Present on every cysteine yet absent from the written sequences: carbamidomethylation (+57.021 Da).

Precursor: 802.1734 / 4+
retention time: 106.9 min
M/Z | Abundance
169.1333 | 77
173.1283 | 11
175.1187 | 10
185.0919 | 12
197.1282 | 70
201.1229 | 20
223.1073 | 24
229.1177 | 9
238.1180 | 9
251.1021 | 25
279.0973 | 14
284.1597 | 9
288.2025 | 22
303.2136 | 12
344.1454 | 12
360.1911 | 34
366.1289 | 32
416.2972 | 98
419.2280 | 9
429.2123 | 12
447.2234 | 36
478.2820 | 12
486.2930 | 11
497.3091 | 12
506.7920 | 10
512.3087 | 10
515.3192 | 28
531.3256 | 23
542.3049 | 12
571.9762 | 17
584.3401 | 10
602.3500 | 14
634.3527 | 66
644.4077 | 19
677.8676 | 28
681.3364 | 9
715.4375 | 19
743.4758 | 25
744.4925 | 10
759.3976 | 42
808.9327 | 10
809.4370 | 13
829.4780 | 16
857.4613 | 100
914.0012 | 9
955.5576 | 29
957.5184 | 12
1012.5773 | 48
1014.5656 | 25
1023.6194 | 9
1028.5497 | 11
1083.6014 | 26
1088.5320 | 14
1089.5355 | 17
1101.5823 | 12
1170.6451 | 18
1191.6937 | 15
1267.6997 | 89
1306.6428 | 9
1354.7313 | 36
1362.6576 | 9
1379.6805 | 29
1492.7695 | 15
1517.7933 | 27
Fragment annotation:
| m/z | ion |
|---|---|
| 857.46 | y16++ |
| 416.30 | y3 |
| 1267.70 | y12 |
| 169.13 | int. PV-CO |
| 197.13 | int. PV |
| 634.35 | y12++ |
| 1012.58 | y9 |
| 759.40 | y14++ |
| 447.22 | int. PVYS |
| 1354.73 | y13 |
| 360.19 | int. PVY |
| 366.13 | int. SYD |
| 955.56 | y8 |
| 1379.68 | b13 |
| 677.87 | y13++ |
| 515.32 | b5 |
| 1517.79 | y14 |
| 743.48 | y6 |
| 1014.57 | b10 |
| 251.10 | int. SY |
| 223.11 | int. SY-CO |
| 531.33 | y4 |
| 201.12 | int. LS |
| 715.44 | b7 |
| 644.41 | y5 |
| 1170.65 | y11 |
| 571.98 | y16+++ |
| 829.48 | b8 |
| 1492.77 | b14 |
| 602.35 | b6 |
| 279.10 | int. YD |
| 809.44 | y15++ M+1 |
| 185.09 | int. SP |
| 303.21 | y2 |
| 1101.58 | b11 |
| 542.30 | y10++ |
| 478.28 | y8++ |
| 497.31 | b5-H2O |
| 173.13 | int. LS-CO |
| 808.93 | y15++ |
| 584.34 | b6-H2O |
| 506.79 | y9++ |
| 681.34 | b13-H2O++ |
| 284.16 | b3-NH3 |
| 229.12 | int. DL |
| 914.00 | y17++ |
| 1362.66 | b13-NH3 |
Candidates, best first:
  KTATLSLNGQSYDLPVYSPSAGPDVIDIRK, 99%
Calculated monoisotopic mass: 3204.6667 Da
Mass error: -0.7 ppm
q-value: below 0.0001
From protein: Citrate synthase (gltA, Q5LRH1)
Position in protein: 6-35

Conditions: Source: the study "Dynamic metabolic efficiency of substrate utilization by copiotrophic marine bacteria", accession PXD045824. The study's record names Alteromonas macleodii and Ruegeria pomeroyi DSS-3. Experimental condition: strain: DSS-3; material: cells; medium: acetate. The protease here was trypsin. Acquisition instrument: Orbitrap Fusion.